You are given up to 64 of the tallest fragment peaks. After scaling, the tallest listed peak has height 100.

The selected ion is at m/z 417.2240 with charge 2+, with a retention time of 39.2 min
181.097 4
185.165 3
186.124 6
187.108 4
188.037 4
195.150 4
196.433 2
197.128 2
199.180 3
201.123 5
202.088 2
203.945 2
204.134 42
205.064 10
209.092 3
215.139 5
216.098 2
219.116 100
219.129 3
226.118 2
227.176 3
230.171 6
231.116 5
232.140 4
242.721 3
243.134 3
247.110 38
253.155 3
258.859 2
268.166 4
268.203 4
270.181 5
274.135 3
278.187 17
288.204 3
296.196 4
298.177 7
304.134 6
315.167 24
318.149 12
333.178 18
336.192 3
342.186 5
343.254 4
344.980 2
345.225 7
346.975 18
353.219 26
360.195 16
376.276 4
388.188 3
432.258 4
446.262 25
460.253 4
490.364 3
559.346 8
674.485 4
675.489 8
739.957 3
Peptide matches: {"(pyro)-QYILEGK": 0.98}
Elemental formula: C39H60N8O12 | Theoretical neutral mass: 832.4331 Da | Error: +0.5 ppm | Matched intensity: 35% | Backbone bonds with an ion: 4 of 6 | Source protein: Uncharacterized protein (CT1920, Q8KB69) | Protein's organism: Chlorobaculum tepidum | Neutral mass: 832.433 Da
Annotated peaks:
181.097 4 ?
185.165 3 ?
186.124 6 y2-H2O
187.108 4 y2-NH3
188.037 4 ?
195.150 4 ?
196.433 2 ?
197.128 2 ?
199.180 3 ?
201.123 5 ?
202.088 2 ?
203.945 2 ?
204.134 42 y2
205.064 10 ?
209.092 3 ?
215.139 5 ?
216.098 2 ?
219.116 100 ?
219.129 3 ?
226.118 2 ?
227.176 3 ?
230.171 6 ?
231.116 5 ?
232.140 4 ?
242.721 3 ?
243.134 3 ?
247.110 38 a2
253.155 3 ?
258.859 2 ?
268.166 4 ?
268.203 4 ?
270.181 5 ?
274.135 3 ?
278.187 17 ?
288.204 3 ?
296.196 4 ?
298.177 7 ?
304.134 6 ?
315.167 24 y3-H2O
318.149 12 ?
333.178 18 y3
336.192 3 ?
342.186 5 ?
343.254 4 ?
344.980 2 ?
345.225 7 ?
346.975 18 ?
353.219 26 ?
360.195 16 a3
376.276 4 ?
388.188 3 b3
432.258 4 ?
446.262 25 y4
460.253 4 ?
490.364 3 ?
559.346 8 y5
674.485 4 ?
675.489 8 ?
739.957 3 ?

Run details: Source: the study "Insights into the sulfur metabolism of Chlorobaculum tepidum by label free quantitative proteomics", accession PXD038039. Sample from Chlorobaculum tepidum TLS. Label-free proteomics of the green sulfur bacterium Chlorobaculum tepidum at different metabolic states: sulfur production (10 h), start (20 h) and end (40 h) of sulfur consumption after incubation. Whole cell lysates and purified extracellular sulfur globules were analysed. Conditions of this sample: material: extracellular sulfur globules; time: 40 hours post incubation. Proteins were proteolysed with trypsin. Fragment ions were generated by HCD.